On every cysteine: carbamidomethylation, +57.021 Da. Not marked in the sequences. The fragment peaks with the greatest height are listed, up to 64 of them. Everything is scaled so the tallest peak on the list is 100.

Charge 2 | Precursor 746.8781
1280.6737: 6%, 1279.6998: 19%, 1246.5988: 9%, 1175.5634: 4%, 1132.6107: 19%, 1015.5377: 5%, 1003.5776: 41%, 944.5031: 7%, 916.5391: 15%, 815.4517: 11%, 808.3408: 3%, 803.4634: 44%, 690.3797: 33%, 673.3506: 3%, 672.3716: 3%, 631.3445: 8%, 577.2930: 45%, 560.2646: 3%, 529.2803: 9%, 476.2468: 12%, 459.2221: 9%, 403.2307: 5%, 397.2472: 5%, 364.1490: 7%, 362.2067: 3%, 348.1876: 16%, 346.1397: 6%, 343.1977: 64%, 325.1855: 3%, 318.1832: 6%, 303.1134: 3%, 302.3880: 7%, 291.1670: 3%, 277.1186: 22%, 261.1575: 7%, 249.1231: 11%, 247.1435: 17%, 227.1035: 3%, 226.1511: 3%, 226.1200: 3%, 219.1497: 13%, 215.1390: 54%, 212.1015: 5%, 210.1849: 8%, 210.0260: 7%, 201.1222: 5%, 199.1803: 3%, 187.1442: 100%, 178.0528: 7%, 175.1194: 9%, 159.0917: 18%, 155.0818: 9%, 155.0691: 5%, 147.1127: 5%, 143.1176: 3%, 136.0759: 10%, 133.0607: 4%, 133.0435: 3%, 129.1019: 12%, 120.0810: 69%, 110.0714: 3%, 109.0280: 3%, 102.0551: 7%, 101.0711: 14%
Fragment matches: 175.1194 -> y(1) +R; 403.2307 -> y(3) +EV; 631.3445 -> y(5) +LD; 815.4517 -> y(7) +AL; 944.5031 -> y(8) +E; 1015.5377 -> y(9) +A; 1175.5634 -> y(10) +C; 1246.5988 -> y(11) +A; 247.1435 -> b(2) +VF; 318.1832 -> b(3) +A; 219.1497 -> a(2); 102.0551 -> E immonium; 120.0810 -> F immonium; 133.0435 -> C(cam) immonium
Peptide candidates:
* VFACAEALLDEVR - 99%
Formula: C65H105N17O21S; Explained intensity: 20%; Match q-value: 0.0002; Precursor neutral mass: 1491.742 Da; Residues whose order the peaks leave open: V1-F2, A7-L8, L9-D10, E11-V12

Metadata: Enzymatic digestion was performed using trypsin. Measured on Orbitrap Fusion. Where isotope peaks gave a fragment's charge, it was converted to its singly charged m/z.